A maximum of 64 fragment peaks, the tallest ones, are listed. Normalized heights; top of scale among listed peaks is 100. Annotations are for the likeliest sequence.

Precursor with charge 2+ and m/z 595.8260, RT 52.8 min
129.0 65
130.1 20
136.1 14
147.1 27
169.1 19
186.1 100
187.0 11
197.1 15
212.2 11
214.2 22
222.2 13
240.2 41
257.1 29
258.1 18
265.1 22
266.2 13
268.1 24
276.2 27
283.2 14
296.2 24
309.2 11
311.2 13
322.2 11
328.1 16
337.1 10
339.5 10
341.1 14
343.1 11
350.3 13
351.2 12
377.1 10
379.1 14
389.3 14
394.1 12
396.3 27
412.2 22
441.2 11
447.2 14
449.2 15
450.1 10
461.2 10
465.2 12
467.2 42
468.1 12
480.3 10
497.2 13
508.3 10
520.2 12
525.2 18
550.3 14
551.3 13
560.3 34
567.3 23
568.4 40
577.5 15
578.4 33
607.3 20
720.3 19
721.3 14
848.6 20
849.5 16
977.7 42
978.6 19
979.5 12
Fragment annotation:
147.1  y1 +K
276.2  y2 +E
389.3  y3 +L
520.2  y4 +M
607.3  y5 +S
848.6  y7 +KI
977.7  y8 +E
214.2  b2 +NV
343.1  b3 +E
197.1  b2-NH3
567.3  b5-NH3
186.1  a2
978.6  y8 M+1
Candidate: NVEKISMLEK
Probability correct: 99%
Not ruled out: -
Modifications: none
Formula: C51H91N13O17S
Calculated monoisotopic mass: 1189.6377 Da
Precursor mass error: -0.2 ppm
Matched intensity: 28%
Bond coverage: 7 of 9
Source protein: Prothrombin (F2, P19221)
Position in protein: 434-443
Protein's organism: Mus musculus
Neutral mass: 1189.637 Da
Stretches of unproven order: N1-V2, K4-I5

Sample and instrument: Organism(s): Mus musculus. The protease used was trypsin. Low-resolution MS/MS; allow 0.5 m/z on fragment masses.